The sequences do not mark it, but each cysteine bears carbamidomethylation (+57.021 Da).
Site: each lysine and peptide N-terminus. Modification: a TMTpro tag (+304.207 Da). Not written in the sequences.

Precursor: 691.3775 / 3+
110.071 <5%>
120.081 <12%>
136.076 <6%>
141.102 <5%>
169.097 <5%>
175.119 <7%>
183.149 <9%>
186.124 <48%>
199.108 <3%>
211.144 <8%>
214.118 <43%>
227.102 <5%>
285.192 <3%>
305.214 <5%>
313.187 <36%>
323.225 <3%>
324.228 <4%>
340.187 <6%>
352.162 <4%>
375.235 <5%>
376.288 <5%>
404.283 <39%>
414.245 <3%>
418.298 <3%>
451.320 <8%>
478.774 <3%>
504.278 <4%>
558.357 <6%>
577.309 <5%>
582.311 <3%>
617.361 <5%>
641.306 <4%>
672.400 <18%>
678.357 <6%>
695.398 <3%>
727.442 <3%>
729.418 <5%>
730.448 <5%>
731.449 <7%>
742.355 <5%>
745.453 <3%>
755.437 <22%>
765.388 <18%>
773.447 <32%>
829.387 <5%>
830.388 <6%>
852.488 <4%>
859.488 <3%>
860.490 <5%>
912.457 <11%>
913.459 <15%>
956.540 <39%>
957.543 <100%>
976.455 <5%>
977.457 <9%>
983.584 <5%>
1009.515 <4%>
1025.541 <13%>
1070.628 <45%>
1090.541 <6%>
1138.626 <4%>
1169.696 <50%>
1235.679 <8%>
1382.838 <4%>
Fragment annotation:
y1 +R	175.119
y5	641.306
y6 +T	742.355
y7 +S	829.387
y8 +F	976.455
b1 +V	404.283
b3 +PG	558.357
b4 +N	672.400
b5 +T	773.447
b7 +PL	983.584
y4-CH4SO	414.245
y5-CH4SO	577.309
y6-CH4SO	678.357
y7-CH4SO	765.388
y8-CH4SO	912.457
y9-CH4SO	1025.541
y10-CH4SO	1138.626
y11-CH4SO	1235.679
b5-H2O	755.437
b6-H2O	852.488
a1	376.288
a5	745.453
int. PLL	324.228
imm F	120.081
imm Y	136.076
intact tag	305.214
Proposed peptides: {"VPGNTPLLFSTYVM[Oxidation]GR": "very strong, 99%"}
Mods: oxidation on M14
Chemical formula: C88[13C]7H151N21[15N]2O26S
Calculated mass: 2071.1097 Da
Mass error: +0.5 ppm
Intensity explained: 33%
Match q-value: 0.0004
Precursor neutral mass: 2071.111 Da
Stretches of unproven order: P2-G3, P6-L7, Y12-G15

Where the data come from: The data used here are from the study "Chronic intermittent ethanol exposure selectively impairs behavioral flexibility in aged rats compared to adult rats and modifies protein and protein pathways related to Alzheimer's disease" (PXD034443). Biological source: Rattus norvegicus. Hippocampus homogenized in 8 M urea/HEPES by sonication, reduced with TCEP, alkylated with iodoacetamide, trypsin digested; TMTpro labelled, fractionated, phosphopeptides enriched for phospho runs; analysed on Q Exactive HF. The protease here was trypsin. Instrument for these spectra: Q Exactive HF.